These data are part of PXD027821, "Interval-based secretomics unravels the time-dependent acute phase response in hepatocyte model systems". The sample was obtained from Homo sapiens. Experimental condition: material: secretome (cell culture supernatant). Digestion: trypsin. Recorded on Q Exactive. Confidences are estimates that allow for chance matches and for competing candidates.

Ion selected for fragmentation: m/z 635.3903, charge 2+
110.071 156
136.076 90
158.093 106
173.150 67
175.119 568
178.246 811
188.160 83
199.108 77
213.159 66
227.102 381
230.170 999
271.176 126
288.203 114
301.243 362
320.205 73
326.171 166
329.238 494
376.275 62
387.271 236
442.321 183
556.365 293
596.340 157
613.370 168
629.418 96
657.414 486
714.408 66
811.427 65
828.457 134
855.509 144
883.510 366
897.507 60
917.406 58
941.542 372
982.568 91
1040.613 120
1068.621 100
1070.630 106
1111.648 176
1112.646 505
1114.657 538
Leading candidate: (tmt)-VINTPEVLR
ID confidence: secure
Modified residues: a TMT 6/10/11-plex tag on the N-terminus; Formula: C54[13C]4H101N14[15N]O16; Error: +0.4 ppm; Share of listed intensity explained: 68%; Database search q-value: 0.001; Protein: EH domain-containing protein 4 (EHD4, Q9H223); Species: Homo sapiens
Fragment matches: 230.170 intact tag, 175.119 y1, 329.238 b1, 657.414 b4, 227.102 internal PE, 941.542 y8, 883.510 b6, 301.243 a1, 556.365 b3, 387.271 y3, 442.321 b2, 613.370 y5, 326.171 internal PEV, 596.340 y5-NH3, 855.509 a6, 828.457 y7, 271.176 y2-NH3, 288.203 y2, 158.093 y1-NH3, 629.418 a4, 982.568 b7, 199.108 internal TP, 714.408 y6, 213.159 internal VL, 811.427 y7-NH3